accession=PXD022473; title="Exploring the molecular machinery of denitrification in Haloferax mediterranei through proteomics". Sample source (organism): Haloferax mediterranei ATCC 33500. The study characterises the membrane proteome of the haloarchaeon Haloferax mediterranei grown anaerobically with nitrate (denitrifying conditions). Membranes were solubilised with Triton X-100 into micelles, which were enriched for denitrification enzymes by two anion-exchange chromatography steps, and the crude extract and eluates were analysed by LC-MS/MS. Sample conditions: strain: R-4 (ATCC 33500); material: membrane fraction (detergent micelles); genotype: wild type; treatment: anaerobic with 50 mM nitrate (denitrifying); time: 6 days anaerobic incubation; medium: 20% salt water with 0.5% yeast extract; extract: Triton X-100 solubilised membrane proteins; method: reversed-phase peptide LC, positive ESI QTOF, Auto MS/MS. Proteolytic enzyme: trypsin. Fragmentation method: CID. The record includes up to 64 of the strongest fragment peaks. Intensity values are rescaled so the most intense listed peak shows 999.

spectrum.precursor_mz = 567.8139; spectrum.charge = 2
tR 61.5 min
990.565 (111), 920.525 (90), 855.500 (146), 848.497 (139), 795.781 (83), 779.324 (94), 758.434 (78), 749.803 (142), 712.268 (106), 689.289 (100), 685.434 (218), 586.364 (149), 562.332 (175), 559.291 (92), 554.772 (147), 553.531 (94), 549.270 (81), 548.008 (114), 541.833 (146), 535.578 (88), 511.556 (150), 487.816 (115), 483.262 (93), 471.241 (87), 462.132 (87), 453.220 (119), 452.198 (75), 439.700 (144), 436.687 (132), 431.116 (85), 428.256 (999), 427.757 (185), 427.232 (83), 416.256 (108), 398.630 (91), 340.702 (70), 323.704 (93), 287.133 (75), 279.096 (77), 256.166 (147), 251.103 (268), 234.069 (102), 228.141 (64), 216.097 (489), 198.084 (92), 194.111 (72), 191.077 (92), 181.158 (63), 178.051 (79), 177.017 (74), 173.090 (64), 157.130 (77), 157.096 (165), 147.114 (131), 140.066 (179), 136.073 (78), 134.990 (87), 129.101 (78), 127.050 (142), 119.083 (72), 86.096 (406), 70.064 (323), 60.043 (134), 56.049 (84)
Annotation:
416.256,y3 +IQR
586.364,y5 +VA
685.434,y6 +V
848.497,y7 +Y
990.565,y9 +AA
216.097,b2 +[Carbamyl]-TA
287.133,b3 +A
549.270,b5 +YV
198.084,b2-H2O
86.096,immonium L/I
136.073,immonium Y
Potential peptides:
1. [Carbamyl]-TAAYVVAIQR (0.80)